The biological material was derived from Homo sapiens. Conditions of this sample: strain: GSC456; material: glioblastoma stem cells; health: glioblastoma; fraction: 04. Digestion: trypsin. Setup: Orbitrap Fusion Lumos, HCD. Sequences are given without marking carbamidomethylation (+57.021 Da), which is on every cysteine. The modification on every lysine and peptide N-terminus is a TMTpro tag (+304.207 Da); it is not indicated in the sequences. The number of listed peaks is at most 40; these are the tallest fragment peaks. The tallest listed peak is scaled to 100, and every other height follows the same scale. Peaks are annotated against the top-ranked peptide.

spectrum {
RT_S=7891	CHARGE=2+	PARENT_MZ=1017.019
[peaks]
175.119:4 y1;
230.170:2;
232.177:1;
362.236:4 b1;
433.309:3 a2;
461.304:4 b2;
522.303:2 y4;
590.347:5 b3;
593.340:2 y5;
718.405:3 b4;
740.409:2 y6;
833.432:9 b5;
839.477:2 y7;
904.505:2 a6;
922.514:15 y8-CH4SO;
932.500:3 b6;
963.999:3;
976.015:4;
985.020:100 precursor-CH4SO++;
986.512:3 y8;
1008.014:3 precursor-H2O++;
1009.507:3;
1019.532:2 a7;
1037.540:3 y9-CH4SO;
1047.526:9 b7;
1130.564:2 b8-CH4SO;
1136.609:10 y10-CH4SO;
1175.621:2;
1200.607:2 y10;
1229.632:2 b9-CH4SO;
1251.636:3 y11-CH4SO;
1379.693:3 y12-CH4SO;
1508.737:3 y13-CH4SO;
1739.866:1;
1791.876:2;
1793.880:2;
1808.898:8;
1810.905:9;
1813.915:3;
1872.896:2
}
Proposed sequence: GVEQDVDM(ox)VFASFIR (very strong)
PTMs: oxidation on M8
Formula: C84[13C]7H142N20[15N]2O28S
Calculated monoisotopic mass: 2032.0260 Da
Cleavages seen: 12 of 14
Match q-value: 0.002
Protein match: Pyruvate kinase PKM (PKM, P14618)
Order not fixed by the main ion series: S12-I14